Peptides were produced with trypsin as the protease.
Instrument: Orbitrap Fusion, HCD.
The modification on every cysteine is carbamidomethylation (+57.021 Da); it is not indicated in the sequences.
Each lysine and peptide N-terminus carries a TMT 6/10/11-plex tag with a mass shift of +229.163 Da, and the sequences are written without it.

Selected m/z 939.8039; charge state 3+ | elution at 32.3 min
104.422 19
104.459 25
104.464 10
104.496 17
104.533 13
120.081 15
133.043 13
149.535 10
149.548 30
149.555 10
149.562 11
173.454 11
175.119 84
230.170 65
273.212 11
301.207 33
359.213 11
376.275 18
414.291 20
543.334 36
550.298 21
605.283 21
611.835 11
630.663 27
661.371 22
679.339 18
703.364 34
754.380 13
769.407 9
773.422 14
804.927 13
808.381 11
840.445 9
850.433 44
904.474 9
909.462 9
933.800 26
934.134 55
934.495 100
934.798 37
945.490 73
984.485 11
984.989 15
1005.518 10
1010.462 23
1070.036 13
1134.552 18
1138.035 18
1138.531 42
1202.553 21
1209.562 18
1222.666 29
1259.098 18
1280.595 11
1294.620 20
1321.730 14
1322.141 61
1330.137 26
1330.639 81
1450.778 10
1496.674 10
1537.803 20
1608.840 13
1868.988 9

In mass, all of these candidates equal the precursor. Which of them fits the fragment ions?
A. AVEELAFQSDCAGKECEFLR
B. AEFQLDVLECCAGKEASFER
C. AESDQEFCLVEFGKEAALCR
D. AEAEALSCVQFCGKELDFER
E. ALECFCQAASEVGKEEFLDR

ALECFCQAASEVGKEEFLDR (E). Counting the matched b and y ions gives 5 for A, 4 for B, 4 for C, 10 for D and 33 for E.

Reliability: 99%
Fragment annotation: y1 (175.119), whole tag (230.170), b19^2 (1322.141), precursor-17^3 (934.134), b5 (850.433), b7 (1138.531), b3 (543.334), b4 (703.364), b1 (301.207), y8 (1222.666), precursor-18^3 (933.800), b6 (1010.462), y9^2 (661.371), y18^2 (1202.553), y4 (550.298), y11 (1537.803), b2 (414.291), y19^2 (1259.098), b16^2 (1134.552), b8 (1209.562), y17^2 (1138.035), y5 (679.339), immonium F (120.081), y15^2+i (984.989), y9 (1321.730), b15^2 (1070.036), y12 (1608.840), immonium C(cam) (133.043), y12^2 (804.927), a1 (273.212), b9 (1280.595), y8^2 (611.835), y15^2 (984.485), y6 (808.381), y10 (1450.778), b14^2 (1005.518), b11 (1496.674), y13^2 (840.445), y11^2 (769.407), y14^2 (904.474)